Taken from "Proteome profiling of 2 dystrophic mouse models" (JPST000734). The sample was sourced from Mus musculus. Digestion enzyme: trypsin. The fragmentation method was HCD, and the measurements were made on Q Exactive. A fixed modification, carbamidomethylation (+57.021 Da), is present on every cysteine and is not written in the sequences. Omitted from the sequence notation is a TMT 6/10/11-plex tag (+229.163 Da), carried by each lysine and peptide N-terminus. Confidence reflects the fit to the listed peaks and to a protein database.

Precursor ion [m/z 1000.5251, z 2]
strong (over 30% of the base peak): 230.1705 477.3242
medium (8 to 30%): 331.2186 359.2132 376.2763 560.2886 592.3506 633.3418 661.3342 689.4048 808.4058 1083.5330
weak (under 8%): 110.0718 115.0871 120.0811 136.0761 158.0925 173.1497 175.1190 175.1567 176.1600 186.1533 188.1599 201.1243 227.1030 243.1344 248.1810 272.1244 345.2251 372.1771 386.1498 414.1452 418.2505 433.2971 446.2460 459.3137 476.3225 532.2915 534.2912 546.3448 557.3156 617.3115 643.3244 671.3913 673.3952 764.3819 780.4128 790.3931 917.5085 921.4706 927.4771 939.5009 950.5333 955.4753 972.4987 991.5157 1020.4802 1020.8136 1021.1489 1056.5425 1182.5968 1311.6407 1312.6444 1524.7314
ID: ESNTFFQVEPN[Deamidated]TK
Confidence: near certain, 99%
Mods: deamidation on N11; Elemental formula: C84[13C]8H140N18[15N]2O29; Precursor error: +2.6 ppm; Bonds covered: 12 of 12; Species: Mus musculus; Neutral mass: 1999.036 Da; Residues the ladder does not order: none
Fragment annotation:
| m/z | ion |
|---|---|
| 477.3242 | y(2) |
| 230.1705 | intact tag |
| 689.4048 | y(4) |
| 376.2763 | y(1) |
| 359.2132 | b(1) |
| 661.3342 | b(4) |
| 592.3506 | y(3) |
| 808.4058 | b(5) |
| 1083.5330 | b(7) |
| 560.2886 | b(3) |
| 331.2186 | a(1) |
| 633.3418 | a(4) |
| 955.4753 | b(6) |
| 120.0811 | Imm-F |
| 780.4128 | a(5) |
| 1312.6444 | b(9)+i |
| 671.3913 | y(4)-H2O |
| 1311.6407 | b(9) |
| 446.2460 | b(2) |
| 1182.5968 | b(8) |
| 532.2915 | a(3) |
| 927.4771 | a(6) |
| 418.2505 | a(2) |
| 459.3137 | y(2)-H2O |
| 643.3244 | b(4)-H2O |
| 227.1030 | internal EP |
| 991.5157 | precursor-H2O^2 |
| 917.5085 | y(6) |
| 790.3931 | b(5)-H2O |